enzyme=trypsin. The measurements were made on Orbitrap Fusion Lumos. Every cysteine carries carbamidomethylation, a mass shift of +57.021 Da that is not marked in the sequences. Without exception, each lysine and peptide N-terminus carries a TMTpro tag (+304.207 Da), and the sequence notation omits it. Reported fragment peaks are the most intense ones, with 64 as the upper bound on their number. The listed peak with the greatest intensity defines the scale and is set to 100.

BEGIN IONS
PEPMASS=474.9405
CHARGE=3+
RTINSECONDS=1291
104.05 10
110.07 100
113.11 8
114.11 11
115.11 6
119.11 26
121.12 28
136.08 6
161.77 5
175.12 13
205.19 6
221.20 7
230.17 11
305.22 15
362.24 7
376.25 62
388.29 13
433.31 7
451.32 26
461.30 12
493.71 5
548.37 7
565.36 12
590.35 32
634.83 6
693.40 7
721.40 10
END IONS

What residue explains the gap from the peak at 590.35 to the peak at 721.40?
That is a gap of 131.05, so it matches methionine (M) (residue mass 131.04).

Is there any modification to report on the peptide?
No, none to report.

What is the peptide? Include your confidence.
GVEMHNK (very high, 99%)

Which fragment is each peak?
ion	m/z
M immonium	104.05
H immonium	110.07
cleaved tag	305.22
b1	362.24
a2	433.31
y1	451.32
b2	461.30
y2	565.36
b3	590.35
b4	721.40

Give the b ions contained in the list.
b1, b2, b3 and b4.

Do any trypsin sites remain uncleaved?
There are none.